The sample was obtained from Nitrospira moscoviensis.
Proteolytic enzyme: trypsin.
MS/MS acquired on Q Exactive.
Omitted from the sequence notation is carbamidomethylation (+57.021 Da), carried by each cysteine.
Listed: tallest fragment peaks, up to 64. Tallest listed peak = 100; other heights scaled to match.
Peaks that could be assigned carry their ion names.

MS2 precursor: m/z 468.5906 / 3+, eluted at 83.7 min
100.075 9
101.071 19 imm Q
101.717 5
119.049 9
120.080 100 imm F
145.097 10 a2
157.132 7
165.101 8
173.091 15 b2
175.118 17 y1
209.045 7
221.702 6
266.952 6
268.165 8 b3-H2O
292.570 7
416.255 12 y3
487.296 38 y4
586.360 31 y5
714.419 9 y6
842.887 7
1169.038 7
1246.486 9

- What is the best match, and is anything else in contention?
  ATLADAFQVALQR (confidence 99%)